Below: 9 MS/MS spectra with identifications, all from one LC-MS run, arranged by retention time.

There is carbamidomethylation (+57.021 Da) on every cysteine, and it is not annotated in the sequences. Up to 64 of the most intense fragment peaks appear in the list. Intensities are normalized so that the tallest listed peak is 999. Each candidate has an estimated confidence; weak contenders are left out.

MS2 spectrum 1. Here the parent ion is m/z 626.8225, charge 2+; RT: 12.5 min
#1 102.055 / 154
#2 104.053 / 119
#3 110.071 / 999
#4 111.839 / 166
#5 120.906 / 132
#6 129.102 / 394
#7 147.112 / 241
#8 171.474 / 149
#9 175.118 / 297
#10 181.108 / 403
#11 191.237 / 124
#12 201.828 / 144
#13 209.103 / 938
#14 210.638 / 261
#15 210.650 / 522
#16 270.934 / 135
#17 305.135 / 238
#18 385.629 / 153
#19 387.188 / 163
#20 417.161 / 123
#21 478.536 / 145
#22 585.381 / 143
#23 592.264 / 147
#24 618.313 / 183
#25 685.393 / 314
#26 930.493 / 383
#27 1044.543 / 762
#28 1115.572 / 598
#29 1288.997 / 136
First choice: HANGSTPTAQLR
Estimated confidence: probable, 90%
Chemical formula: C51H85N19O18
Bonds covered: 5 of 11
Order not fixed by the main ion series: G4-T6, P7-L11
Explained peaks:
- immonium H, 110.071
- y1, 175.118
- a2, 181.108
- b2, 209.103
- b3-18, 305.135
- int(STPT), 387.188
- p-17^2, 618.313
- y6, 685.393
- y9, 930.493
- y10, 1044.543
- y11, 1115.572

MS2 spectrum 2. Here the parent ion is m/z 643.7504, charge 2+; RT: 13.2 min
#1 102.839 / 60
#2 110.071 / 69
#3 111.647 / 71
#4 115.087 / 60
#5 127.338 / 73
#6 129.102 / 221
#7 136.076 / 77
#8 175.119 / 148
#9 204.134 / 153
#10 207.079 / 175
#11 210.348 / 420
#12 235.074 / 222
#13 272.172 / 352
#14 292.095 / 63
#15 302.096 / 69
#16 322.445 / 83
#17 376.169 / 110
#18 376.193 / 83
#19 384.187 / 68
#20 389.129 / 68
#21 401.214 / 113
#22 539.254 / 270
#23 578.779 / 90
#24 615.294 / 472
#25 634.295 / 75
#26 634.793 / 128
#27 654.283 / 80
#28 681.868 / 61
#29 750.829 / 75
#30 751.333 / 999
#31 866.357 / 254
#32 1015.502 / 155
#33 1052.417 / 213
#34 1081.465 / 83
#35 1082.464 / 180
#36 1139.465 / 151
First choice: M[+15.9949]SGEDPDYSNR
Estimated confidence: secure, 99%
Chemical formula: C50H75N15O23S
Bonds covered: 9 of 10
Order not fixed by the main ion series: S9-N10
Explained peaks:
- immonium Y, 136.076
- y1, 175.119
- a2, 207.079
- b2, 235.074
- b3, 292.095
- int(GED), 302.096
- y6^2, 376.169
- y3, 376.193
- int(SGED), 389.129
- y4, 539.254
- y5, 654.283
- y6, 751.333
- y7, 866.357
- y9, 1052.417
- y10, 1139.465

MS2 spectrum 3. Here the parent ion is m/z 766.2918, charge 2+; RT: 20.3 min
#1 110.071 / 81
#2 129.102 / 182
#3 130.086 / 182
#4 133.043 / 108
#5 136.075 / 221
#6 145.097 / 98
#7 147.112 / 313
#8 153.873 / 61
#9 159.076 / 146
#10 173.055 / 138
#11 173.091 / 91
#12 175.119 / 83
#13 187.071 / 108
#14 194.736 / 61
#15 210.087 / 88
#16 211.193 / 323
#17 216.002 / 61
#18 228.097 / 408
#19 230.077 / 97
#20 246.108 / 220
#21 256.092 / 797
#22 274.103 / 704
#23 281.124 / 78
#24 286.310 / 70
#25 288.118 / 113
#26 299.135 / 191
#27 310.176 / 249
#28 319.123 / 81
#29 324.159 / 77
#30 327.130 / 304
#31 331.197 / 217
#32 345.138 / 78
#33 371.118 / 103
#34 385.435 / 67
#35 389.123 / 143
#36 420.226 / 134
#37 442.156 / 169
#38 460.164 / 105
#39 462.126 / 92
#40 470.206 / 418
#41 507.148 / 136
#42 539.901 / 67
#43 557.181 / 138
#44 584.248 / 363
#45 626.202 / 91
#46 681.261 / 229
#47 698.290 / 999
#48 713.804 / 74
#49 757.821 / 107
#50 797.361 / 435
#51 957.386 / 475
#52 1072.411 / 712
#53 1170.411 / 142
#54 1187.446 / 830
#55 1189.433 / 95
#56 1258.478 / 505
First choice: DGTADDCVNNCYK
Estimated confidence: secure, 99%
Chemical formula: C59H90N18O26S2
Bonds covered: 11 of 12
Order not fixed by the main ion series: D1-G2
Explained peaks:
- y1-18, 129.102
- y1-17, 130.086
- immonium C(cam), 133.043
- immonium Y, 136.075
- int(TA-28), 145.097
- y1, 147.112
- int(GT), 159.076
- b2, 173.055
- int(TA), 173.091
- int(AD), 187.071
- a3, 246.108
- b3-18, 256.092
- b3, 274.103
- int(TAD), 288.118
- y2, 310.176
- b4-18, 327.130
- b4, 345.138
- int(NNC), 389.123
- b5-18, 442.156
- b5, 460.164
- int(ADDC), 462.126
- y3, 470.206
- b6-18, 557.181
- y4, 584.248
- y5-17, 681.261
- y5, 698.290
- y6, 797.361
- y7, 957.386
- y8, 1072.411
- y9-17, 1170.411
- y9, 1187.446
- y10, 1258.478

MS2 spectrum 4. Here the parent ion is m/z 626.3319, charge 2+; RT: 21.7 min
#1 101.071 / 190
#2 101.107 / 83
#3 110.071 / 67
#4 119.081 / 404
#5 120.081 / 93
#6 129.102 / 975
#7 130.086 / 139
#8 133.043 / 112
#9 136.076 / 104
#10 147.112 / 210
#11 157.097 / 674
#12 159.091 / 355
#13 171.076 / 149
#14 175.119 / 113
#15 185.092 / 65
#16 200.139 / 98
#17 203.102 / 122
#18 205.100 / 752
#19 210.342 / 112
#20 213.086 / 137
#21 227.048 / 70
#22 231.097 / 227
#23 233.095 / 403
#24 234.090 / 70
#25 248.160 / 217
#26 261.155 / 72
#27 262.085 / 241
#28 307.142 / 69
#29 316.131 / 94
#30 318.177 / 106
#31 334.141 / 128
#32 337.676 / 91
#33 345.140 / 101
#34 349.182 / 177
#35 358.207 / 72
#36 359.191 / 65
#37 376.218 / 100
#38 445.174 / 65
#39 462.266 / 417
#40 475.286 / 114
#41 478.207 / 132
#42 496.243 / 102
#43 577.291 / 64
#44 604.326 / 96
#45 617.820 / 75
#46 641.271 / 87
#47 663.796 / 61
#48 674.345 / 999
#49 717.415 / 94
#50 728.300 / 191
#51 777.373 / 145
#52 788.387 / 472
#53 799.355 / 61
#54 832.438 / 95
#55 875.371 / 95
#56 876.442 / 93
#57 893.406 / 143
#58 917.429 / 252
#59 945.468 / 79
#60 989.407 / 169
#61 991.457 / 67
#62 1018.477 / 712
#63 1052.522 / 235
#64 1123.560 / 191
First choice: KAGYDIEVQTK
Estimated confidence: secure, 99%
Chemical formula: C55H90N14O19
Bonds covered: 9 of 10
Order not fixed by the main ion series: G3-Y4
Explained peaks:
- immonium Q, 101.071
- a1, 101.107
- y1-18, 129.102
- y1-17, 130.086
- immonium Y, 136.076
- y1, 147.112
- b2, 200.139
- y2, 248.160
- y3-18, 358.207
- y3-17, 359.191
- y3, 376.218
- y4, 475.286
- y5, 604.326
- p-17^2, 617.820
- y6, 717.415
- b7, 777.373
- y7, 832.438
- b8, 876.442
- y9, 1052.522
- y10, 1123.560

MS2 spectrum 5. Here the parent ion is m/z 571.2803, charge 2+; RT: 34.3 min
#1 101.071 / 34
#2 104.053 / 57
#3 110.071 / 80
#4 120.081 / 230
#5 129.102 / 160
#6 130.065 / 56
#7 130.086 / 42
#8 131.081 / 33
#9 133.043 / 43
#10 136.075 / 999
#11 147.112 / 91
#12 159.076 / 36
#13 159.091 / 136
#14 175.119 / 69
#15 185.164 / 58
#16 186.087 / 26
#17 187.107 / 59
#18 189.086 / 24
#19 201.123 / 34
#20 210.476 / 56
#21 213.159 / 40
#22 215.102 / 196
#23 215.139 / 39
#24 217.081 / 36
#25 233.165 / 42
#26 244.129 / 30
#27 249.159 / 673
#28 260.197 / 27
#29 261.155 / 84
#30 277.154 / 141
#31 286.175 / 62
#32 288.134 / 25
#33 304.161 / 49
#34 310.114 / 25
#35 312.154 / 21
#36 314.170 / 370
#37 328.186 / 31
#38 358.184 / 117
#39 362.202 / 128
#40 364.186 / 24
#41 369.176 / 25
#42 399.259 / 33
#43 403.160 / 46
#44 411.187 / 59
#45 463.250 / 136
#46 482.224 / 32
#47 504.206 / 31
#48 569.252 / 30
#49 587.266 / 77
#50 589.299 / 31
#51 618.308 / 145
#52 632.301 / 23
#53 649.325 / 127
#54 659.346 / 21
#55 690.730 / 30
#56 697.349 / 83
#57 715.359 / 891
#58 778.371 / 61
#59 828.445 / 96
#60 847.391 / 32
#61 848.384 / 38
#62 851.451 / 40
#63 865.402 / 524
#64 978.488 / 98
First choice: YLSEWTTNK
Estimated confidence: secure, 99%
Chemical formula: C52H76N12O17
Bonds covered: 8 of 8
Order not fixed by the main ion series: none
Explained peaks:
- y1-18, 129.102
- y1-17, 130.086
- immonium Y, 136.075
- y1, 147.112
- immonium W, 159.091
- int(SE-28), 189.086
- int(LS), 201.123
- int(SE), 217.081
- y2-17, 244.129
- a2, 249.159
- y2, 261.155
- b2, 277.154
- int(WT), 288.134
- y3, 362.202
- b3, 364.186
- int(SEW), 403.160
- y4, 463.250
- int(SEWT), 504.206
- y5-17, 632.301
- y5, 649.325
- y6, 778.371
- y7-18, 847.391
- y7-17, 848.384
- y7, 865.402
- y8, 978.488

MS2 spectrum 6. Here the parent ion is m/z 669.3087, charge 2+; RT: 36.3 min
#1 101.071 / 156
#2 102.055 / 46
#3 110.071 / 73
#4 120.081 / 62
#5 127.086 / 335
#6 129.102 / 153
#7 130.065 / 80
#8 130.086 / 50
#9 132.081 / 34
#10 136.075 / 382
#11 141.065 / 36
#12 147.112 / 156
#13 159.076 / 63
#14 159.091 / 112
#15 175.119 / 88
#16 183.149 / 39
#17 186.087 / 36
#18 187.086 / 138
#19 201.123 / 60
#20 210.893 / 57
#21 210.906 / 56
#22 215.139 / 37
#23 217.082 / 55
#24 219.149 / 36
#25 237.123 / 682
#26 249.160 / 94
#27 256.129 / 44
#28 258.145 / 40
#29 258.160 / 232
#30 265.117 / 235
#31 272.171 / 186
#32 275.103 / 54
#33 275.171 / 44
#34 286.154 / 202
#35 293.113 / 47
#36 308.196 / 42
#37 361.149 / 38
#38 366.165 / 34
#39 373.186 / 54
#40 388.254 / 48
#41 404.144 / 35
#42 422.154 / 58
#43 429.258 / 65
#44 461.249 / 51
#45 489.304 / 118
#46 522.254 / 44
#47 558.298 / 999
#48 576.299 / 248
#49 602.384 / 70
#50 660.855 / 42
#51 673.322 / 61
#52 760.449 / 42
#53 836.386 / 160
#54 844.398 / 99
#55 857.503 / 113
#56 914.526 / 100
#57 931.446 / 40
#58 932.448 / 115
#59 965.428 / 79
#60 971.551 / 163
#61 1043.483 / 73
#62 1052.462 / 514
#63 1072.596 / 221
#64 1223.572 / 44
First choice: VWSEYDPGATGR
Estimated confidence: secure, 99%
Chemical formula: C59H84N16O20
Bonds covered: 7 of 11
Order not fixed by the main ion series: V1-W2, G8-G11
Explained peaks:
- immonium E, 102.055
- immonium Y, 136.075
- immonium W, 159.091
- y1, 175.119
- a2, 258.160
- b2, 286.154
- b3, 373.186
- y5, 461.249
- y6, 558.298
- y7, 673.322
- y8, 836.386
- y9, 965.428
- y10, 1052.462

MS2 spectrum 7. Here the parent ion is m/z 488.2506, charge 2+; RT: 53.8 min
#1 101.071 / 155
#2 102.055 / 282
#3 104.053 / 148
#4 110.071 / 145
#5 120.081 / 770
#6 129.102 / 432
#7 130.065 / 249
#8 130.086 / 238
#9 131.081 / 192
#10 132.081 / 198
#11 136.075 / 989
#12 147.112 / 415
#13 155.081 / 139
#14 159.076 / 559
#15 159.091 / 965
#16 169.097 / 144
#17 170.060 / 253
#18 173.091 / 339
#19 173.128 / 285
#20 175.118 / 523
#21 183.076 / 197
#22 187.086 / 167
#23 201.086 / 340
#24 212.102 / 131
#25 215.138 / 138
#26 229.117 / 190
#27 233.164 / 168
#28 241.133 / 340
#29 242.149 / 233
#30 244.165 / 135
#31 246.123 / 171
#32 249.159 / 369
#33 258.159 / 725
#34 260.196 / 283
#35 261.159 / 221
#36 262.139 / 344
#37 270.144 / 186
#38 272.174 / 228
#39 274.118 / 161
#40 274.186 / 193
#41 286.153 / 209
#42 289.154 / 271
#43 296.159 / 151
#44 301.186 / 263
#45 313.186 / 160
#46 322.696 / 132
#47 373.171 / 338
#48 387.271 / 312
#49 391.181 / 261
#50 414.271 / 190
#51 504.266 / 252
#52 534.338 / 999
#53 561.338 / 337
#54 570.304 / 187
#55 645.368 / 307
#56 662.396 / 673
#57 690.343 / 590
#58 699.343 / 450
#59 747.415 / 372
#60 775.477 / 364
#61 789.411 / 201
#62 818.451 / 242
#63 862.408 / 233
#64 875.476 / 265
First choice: WVWIEDK
Estimated confidence: secure, 99%
Chemical formula: C48H66N10O12
Bonds covered: 6 of 6
Order not fixed by the main ion series: none
Explained peaks:
- immonium E, 102.055
- y1-18, 129.102
- y1-17, 130.086
- y1, 147.112
- immonium W, 159.091
- a2, 258.159
- y2, 262.139
- b2, 286.153
- y3-18, 373.171
- y3, 391.181
- y4, 504.266
- y5, 690.343
- y6, 789.411
Probable second peptide in the scan: TGAWFLGPK, charge 2, m/z 488.77; its peaks: b2 159.076, y2 244.165, y3 301.186, y4 414.271, y5 561.338, y6 747.415, y7 818.451, y8 875.476

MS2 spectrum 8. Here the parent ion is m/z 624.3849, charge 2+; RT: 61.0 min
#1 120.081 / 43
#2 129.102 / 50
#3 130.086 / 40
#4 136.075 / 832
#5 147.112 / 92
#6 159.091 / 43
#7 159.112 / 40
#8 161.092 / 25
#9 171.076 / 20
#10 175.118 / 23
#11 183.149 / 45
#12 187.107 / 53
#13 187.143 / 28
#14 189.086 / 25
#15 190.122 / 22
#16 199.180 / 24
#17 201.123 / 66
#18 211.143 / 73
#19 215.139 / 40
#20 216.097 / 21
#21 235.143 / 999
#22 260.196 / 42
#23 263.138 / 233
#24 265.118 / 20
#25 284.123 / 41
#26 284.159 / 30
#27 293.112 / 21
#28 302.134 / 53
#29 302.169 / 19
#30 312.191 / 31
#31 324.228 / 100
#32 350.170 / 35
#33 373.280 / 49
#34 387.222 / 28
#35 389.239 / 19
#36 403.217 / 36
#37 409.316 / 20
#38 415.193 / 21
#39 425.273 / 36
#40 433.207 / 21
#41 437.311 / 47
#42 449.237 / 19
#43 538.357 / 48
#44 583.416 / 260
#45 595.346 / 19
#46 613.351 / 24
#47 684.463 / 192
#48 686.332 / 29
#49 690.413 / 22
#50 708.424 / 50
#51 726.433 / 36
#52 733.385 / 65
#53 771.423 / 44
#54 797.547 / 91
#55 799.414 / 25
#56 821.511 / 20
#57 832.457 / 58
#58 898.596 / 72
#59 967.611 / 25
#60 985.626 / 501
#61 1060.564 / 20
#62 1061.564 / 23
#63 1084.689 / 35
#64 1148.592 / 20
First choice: YVSTITPLLIK
Estimated confidence: secure, 99%
Chemical formula: C60H102N12O16
Bonds covered: 9 of 10
Order not fixed by the main ion series: P7-L8
Explained peaks:
- y1-18, 129.102
- y1-17, 130.086
- immonium Y, 136.075
- y1, 147.112
- int(ST-28), 161.092
- int(ST-18), 171.076
- int(PL-28), 183.149
- int(TI-28), 187.143
- int(ST), 189.086
- int(PL), 211.143
- int(TI), 215.139
- a2, 235.143
- y2, 260.196
- b2, 263.138
- int(STI-18), 284.159
- int(STI), 302.169
- int(ITP), 312.191
- int(PLL), 324.228
- b3, 350.170
- y3, 373.280
- int(STIT), 403.217
- int(ITPL), 425.273
- b4-18, 433.207
- int(PLLI), 437.311
- y5, 583.416
- y6, 684.463
- y7, 797.547
- y8, 898.596
- y9-18, 967.611
- y9, 985.626
- y10, 1084.689
Probable second peptide in the scan: VSDIVGTWLEK, charge 2, m/z 623.84; its peaks: b2 187.107, b3 302.134, y3 389.239, y6 733.385, y7 832.457, y9 1060.564

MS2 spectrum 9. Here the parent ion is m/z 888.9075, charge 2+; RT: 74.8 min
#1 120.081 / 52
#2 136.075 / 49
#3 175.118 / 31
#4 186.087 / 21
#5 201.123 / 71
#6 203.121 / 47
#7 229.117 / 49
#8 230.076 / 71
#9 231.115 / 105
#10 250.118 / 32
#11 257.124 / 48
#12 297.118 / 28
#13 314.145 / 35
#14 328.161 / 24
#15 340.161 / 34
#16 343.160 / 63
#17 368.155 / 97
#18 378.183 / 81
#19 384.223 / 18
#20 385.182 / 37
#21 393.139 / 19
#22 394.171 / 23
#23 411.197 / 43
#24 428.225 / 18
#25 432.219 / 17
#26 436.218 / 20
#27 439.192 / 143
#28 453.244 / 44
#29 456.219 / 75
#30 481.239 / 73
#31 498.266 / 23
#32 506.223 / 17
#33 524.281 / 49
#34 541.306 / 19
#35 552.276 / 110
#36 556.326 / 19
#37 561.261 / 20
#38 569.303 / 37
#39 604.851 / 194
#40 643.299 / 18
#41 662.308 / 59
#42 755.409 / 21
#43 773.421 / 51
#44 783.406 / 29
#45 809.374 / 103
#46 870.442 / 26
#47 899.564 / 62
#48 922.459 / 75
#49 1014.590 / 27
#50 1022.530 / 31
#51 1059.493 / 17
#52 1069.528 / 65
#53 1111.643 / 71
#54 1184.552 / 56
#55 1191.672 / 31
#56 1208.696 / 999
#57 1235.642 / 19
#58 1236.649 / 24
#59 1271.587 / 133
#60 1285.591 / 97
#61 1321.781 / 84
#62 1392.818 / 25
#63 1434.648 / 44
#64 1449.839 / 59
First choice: DLNYSDFLFTEQER
Estimated confidence: secure, 99%
Chemical formula: C79H113N19O28
Bonds covered: 11 of 13
Order not fixed by the main ion series: D1-L2, Q12-E13
Explained peaks:
- immonium F, 120.081
- immonium Y, 136.075
- y1, 175.118
- a2, 201.123
- b2, 229.117
- b3, 343.160
- y3, 432.219
- b4, 506.223
- y4, 561.261
- y5, 662.308
- y6, 809.374
- y7, 922.459
- y8, 1069.528
- y9, 1184.552
- y10, 1271.587
- y11, 1434.648
Probable second peptide in the scan: AANAGALPPDLSLINLAR, charge 2, m/z 889.00; its peaks: b3 257.124, b4 328.161, b5 385.182, b6 456.219, b7 569.303, y8 899.564, y9 1014.590, y10 1111.643, y11 1208.696, y12 1321.781, y13 1392.818, y14 1449.839

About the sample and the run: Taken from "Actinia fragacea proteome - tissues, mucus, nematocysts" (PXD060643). organism=Actinia fragacea. Recorded for this sample: material: nematocysts; extract: SDT buffer protein extract, trypsin digest. Cleavage enzyme: trypsin. Instrument of acquisition: Q Exactive HF.